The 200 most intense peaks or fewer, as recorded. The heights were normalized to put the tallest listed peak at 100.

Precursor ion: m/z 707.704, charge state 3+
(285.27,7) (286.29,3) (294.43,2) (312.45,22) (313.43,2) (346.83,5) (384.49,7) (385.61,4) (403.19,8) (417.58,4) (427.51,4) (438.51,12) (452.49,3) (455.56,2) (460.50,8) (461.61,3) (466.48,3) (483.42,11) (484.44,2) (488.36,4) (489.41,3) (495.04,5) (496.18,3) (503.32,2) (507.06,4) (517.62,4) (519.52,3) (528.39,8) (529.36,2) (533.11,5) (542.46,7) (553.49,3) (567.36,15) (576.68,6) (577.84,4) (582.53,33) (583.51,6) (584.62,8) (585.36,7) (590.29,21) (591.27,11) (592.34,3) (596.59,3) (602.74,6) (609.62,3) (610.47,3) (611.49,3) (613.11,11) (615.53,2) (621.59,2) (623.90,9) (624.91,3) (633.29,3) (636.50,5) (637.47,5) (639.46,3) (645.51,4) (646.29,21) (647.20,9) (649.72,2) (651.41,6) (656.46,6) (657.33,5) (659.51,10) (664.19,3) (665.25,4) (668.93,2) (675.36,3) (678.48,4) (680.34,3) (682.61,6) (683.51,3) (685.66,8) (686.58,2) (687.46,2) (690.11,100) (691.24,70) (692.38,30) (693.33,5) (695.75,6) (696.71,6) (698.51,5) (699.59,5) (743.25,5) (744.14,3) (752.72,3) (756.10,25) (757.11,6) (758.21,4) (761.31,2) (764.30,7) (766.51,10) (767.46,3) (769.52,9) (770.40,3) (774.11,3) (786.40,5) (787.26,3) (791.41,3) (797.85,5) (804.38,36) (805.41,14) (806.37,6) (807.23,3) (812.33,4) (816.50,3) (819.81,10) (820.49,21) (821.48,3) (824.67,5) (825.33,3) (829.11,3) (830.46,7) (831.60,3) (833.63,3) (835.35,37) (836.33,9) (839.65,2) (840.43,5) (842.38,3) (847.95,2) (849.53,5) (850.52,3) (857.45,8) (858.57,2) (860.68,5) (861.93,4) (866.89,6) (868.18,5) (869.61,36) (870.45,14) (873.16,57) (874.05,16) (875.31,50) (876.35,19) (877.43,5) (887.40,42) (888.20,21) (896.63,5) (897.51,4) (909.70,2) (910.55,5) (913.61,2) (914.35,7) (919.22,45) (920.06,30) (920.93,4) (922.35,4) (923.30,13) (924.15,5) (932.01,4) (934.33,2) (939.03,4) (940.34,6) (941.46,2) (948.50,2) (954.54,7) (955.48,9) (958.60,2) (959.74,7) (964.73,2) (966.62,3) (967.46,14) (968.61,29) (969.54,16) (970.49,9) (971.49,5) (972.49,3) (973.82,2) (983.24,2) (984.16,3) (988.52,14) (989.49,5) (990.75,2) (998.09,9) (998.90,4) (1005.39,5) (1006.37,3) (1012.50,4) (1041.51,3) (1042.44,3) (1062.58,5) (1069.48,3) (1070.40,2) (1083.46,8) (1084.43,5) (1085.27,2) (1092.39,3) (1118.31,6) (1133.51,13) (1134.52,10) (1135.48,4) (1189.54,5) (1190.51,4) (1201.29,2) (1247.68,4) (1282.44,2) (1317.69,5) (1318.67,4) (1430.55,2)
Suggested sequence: GQVVVKPMMYIALTYDHR (firm)
Mods: none | Molecular formula: C96H153N25O25S2 | Calculated mass: 2120.0911 Da | Matched intensity: 27% | Backbone bonds with an ion: 9 of 17 | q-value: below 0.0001 | Source protein: Dihydrolipoyllysine-residue succinyltransferase component of 2-oxoglutarate dehydrogenase complex, mitochondrial (BEMITA_LOCUS12529, A0A9P0AL54) | Order taken from the database: G1-Q2, P7-Y10, L13-T14, Y15-R18
Matched peaks:
m/z 875.31: y7
m/z 919.22: y15++
m/z 804.38: y6
m/z 869.61: y14++
m/z 968.61: y16++
m/z 756.10: y12++
m/z 590.29: y4
m/z 646.29: y16+++
m/z 876.35: y7 iso1
m/z 567.36: b10++ or y9-H2O++
m/z 988.52: y8
m/z 805.41: y6 iso1
m/z 1133.51: b10
m/z 438.51: y7++
m/z 613.11: y15+++
m/z 591.27: y4 iso1
m/z 483.42: b5
m/z 766.51: b14++
m/z 659.51: b12++
m/z 819.81: y13++
m/z 1134.52: b10 iso1
m/z 623.90: b11++
m/z 989.49: y8 iso1
m/z 1317.69: b12
m/z 1318.67: b12 iso1
m/z 484.44: b5 iso1

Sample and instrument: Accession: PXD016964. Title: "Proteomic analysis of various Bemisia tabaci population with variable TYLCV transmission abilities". The sample is from Bemisia tabaci. Whole-body proteomes of nine laboratory-reared whitefly populations from two cryptic species (MEAM1 and MED) differing in their ability to transmit Tomato yellow leaf curl virus were compared. The aim was to find insect and bacterial symbiont proteins associated with efficient virus transmission, with three biological and three technical replicates per population. Experimental condition: material: whole adult insects; medium: cotton seedlings. The digestion used trypsin. The instrument was LTQ Orbitrap Velos. Fragment masses are of low resolution, good to about 0.5 m/z.